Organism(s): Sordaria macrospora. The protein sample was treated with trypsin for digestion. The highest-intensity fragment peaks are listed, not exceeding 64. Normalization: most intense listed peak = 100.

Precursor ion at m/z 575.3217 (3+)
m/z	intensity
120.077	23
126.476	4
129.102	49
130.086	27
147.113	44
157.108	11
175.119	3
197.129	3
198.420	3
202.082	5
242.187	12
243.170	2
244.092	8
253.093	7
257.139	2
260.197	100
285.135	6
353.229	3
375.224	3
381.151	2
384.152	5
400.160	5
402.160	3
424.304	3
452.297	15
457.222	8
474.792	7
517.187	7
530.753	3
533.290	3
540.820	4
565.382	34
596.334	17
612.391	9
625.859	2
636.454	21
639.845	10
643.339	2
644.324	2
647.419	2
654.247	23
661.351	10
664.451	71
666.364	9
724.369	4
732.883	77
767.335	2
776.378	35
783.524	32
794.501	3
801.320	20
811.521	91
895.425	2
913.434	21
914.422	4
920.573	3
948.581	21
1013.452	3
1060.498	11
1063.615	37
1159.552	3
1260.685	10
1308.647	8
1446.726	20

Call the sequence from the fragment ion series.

The precursor has m/z 575.3217 and charge 3+, which gives a neutral mass of 1722.943 Da.

From the C-terminus, the y series, with water plus one proton (19.018) as its origin:
y1 147.113: +128.095 = K
y2 260.197: +113.084 = L/I
y3 375.224: +115.027 = D
y5 533.290: +158.066 = a gap (could be A + S, or G + T, in either order)
y6 661.351: +128.061 = Q
y7 776.378: +115.027 = D
y8 913.434: +137.056 = H
y9 1060.498: +147.064 = F
Beyond the last y ion, up to the whole peptide (MH+): 663.45 = residues left unassigned

b ladder as read from the N-terminus, with a proton (1.007) as the base:
b 353.229: +352.222 = residues left unassigned
b 452.297: +99.068 = V
b 565.382: +113.085 = L/I
b 664.451: +99.069 = V
b 811.521: +147.070 = F
b 948.581: +137.060 = H
b 1063.615: +115.034 = D

The steps fix {352.222}VLVFHDQ{158.066}DLK, where a mass stands for residues that they leave open. I and L are not distinguished.

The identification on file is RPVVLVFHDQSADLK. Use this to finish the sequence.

RPV weighs 352.222, for the gap of 352.222.
SA weighs 158.069, for the gap of 158.066.
Its calculated mass is 1722.942 Da, and the precursor gives 1722.943.

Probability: 0.99
What each peak is: 260.197 = y2, 811.521 = b7, 732.883 = b13^2, 664.451 = b6, 129.102 = y1-18, 147.113 = y1, 1063.615 = b9, 776.378 = y7, 565.382 = b5, 783.524 = a7, 130.086 = y1-17, 913.434 = y8, 636.454 = a6, 948.581 = b8, 596.334 = b10^2, 452.297 = b4, 242.187 = y2-18, 1060.498 = y9, 639.845 = b11^2, 1260.685 = b11-18, 661.351 = y6, 666.364 = b12-18^2, 457.222 = y8^2, 244.092 = DQ internal, 474.792 = b8^2, 253.093 = HD internal, 285.135 = FH internal, 400.160 = FHD internal, 724.369 = b13-17^2, 353.229 = b3, 375.224 = y3, 530.753 = y9^2, 197.129 = PV internal, 424.304 = a4, 794.501 = b7-17, 402.160 = DQSA internal, 533.290 = y5, 647.419 = b6-17, 644.324 = y6-17, 381.151 = HDQ internal, 643.339 = y6-18, 895.425 = y8-18, 257.139 = FH-28 internal, 243.170 = y2-17